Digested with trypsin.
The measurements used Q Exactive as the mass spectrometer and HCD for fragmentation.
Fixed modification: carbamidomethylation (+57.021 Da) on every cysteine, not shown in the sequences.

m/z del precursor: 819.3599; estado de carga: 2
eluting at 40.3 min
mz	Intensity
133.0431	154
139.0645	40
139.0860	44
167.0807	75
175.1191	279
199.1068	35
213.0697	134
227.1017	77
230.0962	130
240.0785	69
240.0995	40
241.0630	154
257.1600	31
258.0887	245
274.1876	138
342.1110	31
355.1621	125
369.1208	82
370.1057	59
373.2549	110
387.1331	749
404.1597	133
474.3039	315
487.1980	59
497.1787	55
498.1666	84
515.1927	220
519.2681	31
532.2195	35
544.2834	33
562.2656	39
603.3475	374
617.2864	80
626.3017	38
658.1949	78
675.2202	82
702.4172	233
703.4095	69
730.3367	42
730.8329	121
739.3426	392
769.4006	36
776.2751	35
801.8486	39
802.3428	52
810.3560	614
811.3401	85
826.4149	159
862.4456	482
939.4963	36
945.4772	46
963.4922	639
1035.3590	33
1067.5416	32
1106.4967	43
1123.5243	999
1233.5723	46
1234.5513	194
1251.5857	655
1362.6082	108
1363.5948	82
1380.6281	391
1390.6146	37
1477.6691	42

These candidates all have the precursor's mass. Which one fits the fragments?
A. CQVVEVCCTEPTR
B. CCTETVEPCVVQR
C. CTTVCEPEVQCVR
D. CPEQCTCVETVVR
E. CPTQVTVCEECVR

CPEQCTCVETVVR (D).

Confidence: very high, 99%
Ion assignments: 175.1191 [y1], 274.1876 [y2], 373.2549 [y3], 474.3039 [y4], 603.3475 [y5], 702.4172 [y6], 862.4456 [y7], 963.4922 [y8], 1123.5243 [y9], 562.2656 [y9++], 1251.5857 [y10], 626.3017 [y10++], 1380.6281 [y11], 1477.6691 [y12], 739.3426 [y12++], 258.0887 [b2], 387.1331 [b3], 515.1927 [b4], 675.2202 [b5], 776.2751 [b6], 1035.3590 [b8], 257.1600 [y2-NH3], 945.4772 [y8-H2O], 1106.4967 [y9-NH3], 1233.5723 [y10-H2O], 1234.5513 [y10-NH3], 617.2864 [y10-H2O++], 1362.6082 [y11-H2O], 1363.5948 [y11-NH3], 730.3367 [y12-H2O++], 730.8329 [y12-NH3++], 240.0785 [b2-H2O], 369.1208 [b3-H2O], 497.1787 [b4-H2O], 498.1666 [b4-NH3], 658.1949 [b5-NH3], 133.0431 [a1], 230.0962 [a2], 487.1980 [a4], 810.3560 [precursor-H2O++], 199.1068 [int. PE-CO], 227.1017 [int. PE], 355.1621 [int. PEQ]